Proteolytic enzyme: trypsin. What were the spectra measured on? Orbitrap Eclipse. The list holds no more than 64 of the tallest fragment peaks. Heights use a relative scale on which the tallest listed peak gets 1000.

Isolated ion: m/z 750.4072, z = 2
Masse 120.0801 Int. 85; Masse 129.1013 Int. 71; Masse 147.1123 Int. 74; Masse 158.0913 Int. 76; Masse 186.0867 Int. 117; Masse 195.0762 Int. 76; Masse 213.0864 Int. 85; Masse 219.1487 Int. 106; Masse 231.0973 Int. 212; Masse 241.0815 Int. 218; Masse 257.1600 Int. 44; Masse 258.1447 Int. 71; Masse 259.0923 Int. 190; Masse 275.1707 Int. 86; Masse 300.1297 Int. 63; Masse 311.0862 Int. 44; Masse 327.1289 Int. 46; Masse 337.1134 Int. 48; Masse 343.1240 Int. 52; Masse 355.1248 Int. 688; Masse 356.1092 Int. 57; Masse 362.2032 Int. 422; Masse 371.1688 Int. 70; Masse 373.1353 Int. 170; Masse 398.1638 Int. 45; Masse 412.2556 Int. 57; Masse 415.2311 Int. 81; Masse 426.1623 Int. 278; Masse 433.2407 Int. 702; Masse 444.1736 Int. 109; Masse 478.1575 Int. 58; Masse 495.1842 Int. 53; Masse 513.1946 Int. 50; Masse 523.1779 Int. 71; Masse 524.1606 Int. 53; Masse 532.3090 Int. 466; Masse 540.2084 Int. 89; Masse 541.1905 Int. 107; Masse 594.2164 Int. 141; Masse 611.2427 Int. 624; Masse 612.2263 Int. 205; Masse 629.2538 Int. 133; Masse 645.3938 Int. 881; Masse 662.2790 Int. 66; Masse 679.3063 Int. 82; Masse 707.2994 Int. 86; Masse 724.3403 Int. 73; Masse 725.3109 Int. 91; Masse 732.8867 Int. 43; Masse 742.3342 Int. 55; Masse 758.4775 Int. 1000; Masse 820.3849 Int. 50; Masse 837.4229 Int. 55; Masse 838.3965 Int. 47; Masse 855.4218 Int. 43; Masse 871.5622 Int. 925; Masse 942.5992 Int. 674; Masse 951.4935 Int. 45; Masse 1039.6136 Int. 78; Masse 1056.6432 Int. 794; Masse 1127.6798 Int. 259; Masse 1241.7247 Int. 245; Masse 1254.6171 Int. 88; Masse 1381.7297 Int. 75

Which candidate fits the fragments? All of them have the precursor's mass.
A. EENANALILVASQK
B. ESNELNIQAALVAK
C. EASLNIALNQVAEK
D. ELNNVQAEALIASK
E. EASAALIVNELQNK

It is A, EENANALILVASQK. Matches among the b and y ions: 18 for A, 1 for B, 1 for C, 1 for D and 1 for E.

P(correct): 99%
What each peak is:
147.1123	y1 +K
275.1707	y2 +Q
362.2032	y3 +S
433.2407	y4 +A
532.3090	y5 +V
645.3938	y6 +L
758.4775	y7 +I
871.5622	y8 +L
942.5992	y9 +A
1056.6432	y10 +N
1127.6798	y11 +A
1241.7247	y12 +N
259.0923	b2 +EE
373.1353	b3 +N
444.1736	b4 +A
629.2538	b6 +NA
742.3342	b7 +L
855.4218	b8 +I
129.1013	y1-H2O
257.1600	y2-H2O
258.1447	y2-NH3
415.2311	y4-H2O
1039.6136	y10-NH3
241.0815	b2-H2O
355.1248	b3-H2O
356.1092	b3-NH3
426.1623	b4-H2O
540.2084	b5-H2O
541.1905	b5-NH3
611.2427	b6-H2O
612.2263	b6-NH3
725.3109	b7-NH3
838.3965	b8-NH3
231.0973	a2
158.0913	internal NA-CO
186.0867	internal NA
300.1297	internal NAN
371.1688	internal NANA
412.2556	internal NALI